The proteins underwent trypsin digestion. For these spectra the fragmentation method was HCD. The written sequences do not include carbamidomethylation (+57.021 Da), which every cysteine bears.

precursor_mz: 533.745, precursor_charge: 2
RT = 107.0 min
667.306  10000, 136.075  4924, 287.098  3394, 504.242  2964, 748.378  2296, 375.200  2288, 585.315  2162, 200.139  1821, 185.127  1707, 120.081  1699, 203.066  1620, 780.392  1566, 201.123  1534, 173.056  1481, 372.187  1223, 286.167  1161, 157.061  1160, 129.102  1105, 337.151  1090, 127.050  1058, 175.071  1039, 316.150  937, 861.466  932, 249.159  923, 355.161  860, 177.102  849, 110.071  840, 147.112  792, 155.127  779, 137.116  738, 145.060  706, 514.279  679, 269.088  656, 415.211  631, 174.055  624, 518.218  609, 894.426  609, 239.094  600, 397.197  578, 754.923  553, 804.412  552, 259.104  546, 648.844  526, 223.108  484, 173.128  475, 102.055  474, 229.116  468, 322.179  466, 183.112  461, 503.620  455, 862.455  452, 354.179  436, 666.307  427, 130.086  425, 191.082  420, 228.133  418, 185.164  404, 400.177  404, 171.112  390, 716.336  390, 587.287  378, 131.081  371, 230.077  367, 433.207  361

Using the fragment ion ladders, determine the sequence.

Charge 2+ and m/z 533.745 put the neutral mass of the precursor at 1065.475 Da.

y ladder, read from the C-terminal end, beginning with water plus a proton (19.018):
y1 147.112: +128.094 = K
y3 375.200: +228.088 = perhaps M + P, or N + N (order unknown)
y4 504.242: +129.042 = E
y5 667.306: +163.064 = Y
y6 780.392: +113.086 = L/I
y7 894.426: +114.034 = N
Difference between MH+ and the last y ion: 172.06 = perhaps D + G (order unknown)

b series, reading in from the N-terminus, initial value a proton (1.007):
b 173.056: +172.049 = perhaps D + G (order unknown)
b 287.098: +114.042 = N
b 400.177: +113.079 = L/I

So far the sequence reads (172.049 Da)NLYE(228.088 Da)K, with masses in place of the unread parts. L is written for L/I.

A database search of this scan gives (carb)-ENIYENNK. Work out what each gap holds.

172.049 = (carb)-E (calculated 172.048)
228.088 = NN (calculated 228.086)
Total: 1065.473 Da calculated, 1065.475 Da from the precursor.

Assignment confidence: secure, 99%
Assigned peaks:
147.11: y1
375.20: y3
504.24: y4
667.31: y5
780.39: y6
894.43: y7
173.06: b1
287.10: b2
400.18: b3
129.10: y1-H2O
130.09: y1-NH3
269.09: b2-H2O
145.06: a1
259.10: a2
372.19: a3
200.14: int NI-CO
228.13: int NI
102.06: Imm-E
136.08: Imm-Y